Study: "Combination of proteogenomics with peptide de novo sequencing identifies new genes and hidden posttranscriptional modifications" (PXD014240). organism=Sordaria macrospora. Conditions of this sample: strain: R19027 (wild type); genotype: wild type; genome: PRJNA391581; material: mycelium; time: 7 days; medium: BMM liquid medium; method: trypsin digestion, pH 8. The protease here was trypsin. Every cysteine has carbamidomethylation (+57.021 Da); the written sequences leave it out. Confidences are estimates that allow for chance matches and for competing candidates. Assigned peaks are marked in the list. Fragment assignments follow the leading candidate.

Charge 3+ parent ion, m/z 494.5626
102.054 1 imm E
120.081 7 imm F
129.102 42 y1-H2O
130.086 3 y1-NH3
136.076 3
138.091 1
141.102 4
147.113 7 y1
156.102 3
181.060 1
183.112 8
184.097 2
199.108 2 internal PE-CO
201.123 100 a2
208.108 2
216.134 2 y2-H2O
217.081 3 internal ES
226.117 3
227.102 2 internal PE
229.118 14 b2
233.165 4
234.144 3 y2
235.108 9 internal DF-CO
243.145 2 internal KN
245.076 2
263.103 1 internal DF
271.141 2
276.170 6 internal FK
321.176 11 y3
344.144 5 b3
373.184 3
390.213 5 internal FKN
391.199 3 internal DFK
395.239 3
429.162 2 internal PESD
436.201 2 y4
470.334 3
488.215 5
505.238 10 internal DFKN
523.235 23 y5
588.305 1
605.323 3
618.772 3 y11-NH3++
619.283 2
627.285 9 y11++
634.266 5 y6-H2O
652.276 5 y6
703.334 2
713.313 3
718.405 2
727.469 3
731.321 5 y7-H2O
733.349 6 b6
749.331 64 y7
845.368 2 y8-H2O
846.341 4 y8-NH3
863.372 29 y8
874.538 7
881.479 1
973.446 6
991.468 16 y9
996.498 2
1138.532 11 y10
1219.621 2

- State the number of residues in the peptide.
  The peptide is 13 residues long.

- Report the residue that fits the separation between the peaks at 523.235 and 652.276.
  The step is 129.041; glutamate (E) has residue mass 129.043 and matches it.

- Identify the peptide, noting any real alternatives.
    DLDFKNPESDSSK [0.99]

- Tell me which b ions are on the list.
  b2, b3 and b6.

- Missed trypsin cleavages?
  1 altogether: after K5.